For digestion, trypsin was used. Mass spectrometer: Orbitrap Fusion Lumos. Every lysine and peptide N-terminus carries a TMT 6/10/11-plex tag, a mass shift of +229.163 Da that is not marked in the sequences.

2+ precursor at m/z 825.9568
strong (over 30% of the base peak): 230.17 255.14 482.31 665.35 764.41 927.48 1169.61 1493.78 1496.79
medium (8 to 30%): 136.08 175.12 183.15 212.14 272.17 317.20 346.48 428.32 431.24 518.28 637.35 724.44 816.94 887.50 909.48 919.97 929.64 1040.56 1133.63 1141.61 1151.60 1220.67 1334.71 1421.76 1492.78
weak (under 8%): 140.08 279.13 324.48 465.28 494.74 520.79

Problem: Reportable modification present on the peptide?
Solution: No modification to report.

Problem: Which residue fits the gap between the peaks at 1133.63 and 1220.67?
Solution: Observed difference: 87.04. Matching residue: serine (S). Residue mass: 87.03.

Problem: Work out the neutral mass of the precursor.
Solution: By the relation M = (m/z − 1.00728) × 2, M is 1649.899 Da.

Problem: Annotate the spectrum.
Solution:
175.12,y1 +R
272.17,y2 +P
482.31,y4 +PL
724.44,y6 +LE
887.50,y7 +Y
1133.63,y9 +FV
1220.67,y10 +S
1334.71,y11 +N
317.20,b1 +S
431.24,b2 +N
518.28,b3 +S
665.35,b4 +F
764.41,b5 +V
927.48,b6 +Y
1040.56,b7 +L
1169.61,b8 +E
255.14,y2-NH3
465.28,y4-NH3
1151.60,b8-H2O
637.35,a4
1141.61,a8
136.08,Imm-Y
230.17,cleaved tag

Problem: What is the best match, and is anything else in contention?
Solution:
* SNSFVYLEPLPR [very strong, 99%]

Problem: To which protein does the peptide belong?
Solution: Alpha-2-macroglobulin (A2M, Q7SIH1, Bos taurus), residues 455 to 466.